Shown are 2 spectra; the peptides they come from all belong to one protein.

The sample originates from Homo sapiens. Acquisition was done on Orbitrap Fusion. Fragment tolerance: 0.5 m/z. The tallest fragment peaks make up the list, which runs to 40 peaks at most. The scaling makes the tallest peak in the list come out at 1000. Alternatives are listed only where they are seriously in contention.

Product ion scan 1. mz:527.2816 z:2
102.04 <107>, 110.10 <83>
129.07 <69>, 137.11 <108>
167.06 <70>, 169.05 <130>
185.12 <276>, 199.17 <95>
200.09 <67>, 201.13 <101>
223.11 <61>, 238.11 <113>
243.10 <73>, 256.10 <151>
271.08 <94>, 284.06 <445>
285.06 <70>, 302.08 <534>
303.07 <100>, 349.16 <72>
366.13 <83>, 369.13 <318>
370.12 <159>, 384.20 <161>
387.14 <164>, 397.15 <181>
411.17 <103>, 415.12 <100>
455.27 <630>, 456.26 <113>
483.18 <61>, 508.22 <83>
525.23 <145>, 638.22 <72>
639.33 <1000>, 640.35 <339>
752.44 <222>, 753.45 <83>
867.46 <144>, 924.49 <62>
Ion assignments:
* 102.04 = a1
* 167.06 = y1-H2O
* 169.05 = b2-H2O
* 185.12 = y1
* 238.11 = y2-H2O
* 256.10 = y2
* 284.06 = b3-H2O
* 302.08 = b3
* 366.13 = y3-H2O
* 384.20 = y3
* 387.14 = a4
* 397.15 = b4-H2O
* 415.12 = b4
* 455.27 = y4
* 456.26 = y4 isotope
* 639.33 = y6
* 640.35 = y6 isotope
* 752.44 = y7
* 753.45 = y7 isotope
* 867.46 = y8
* 924.49 = y9
Peptide: EGDLIAAQAR(+10)
Confidence: 0.99

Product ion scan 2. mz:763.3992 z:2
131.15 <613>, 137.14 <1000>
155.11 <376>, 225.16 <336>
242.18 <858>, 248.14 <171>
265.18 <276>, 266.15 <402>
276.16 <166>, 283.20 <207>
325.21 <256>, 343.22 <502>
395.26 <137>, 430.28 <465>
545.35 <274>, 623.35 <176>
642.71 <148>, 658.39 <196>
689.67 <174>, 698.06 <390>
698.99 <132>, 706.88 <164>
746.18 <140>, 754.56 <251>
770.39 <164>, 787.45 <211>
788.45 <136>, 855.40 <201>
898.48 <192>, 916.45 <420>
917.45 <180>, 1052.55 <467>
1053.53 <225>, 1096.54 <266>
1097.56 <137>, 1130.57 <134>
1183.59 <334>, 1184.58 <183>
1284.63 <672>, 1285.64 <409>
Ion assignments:
* 137.14 = y1-H2O
* 155.11 = y1
* 225.16 = b2-NH3
* 242.18 = b2
* 265.18 = y2-H2O
* 266.15 = y2-NH3
* 283.20 = y2
* 325.21 = b3-H2O
* 343.22 = b3
* 430.28 = y3
* 545.35 = y4
* 642.71 = y10²⁺
* 658.39 = y5
* 698.06 = y11-H2O²⁺
* 706.88 = y11²⁺
* 754.56 = precursor-H2O²⁺
* 770.39 = y6-NH3
* 787.45 = y6
* 788.45 = y6 isotope
* 898.48 = y7-H2O
* 916.45 = y7
* 917.45 = y7 isotope
* 1052.55 = y8
* 1053.53 = y8 isotope
* 1096.54 = b9
* 1097.56 = b9 isotope
* 1183.59 = y9
* 1184.58 = y9 isotope
* 1284.63 = y10
* 1285.64 = y10 isotope
Peptide: LQTMK(+8)EELDFQK(+8)
Confidence: 0.99

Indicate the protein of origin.
Prelamin-A/C (LMNA, P02545).

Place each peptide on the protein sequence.
EGDLIAAQAR (124-133), LQTMKEELDFQK (197-208).

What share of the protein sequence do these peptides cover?
22 of the 664 residues, or 3%.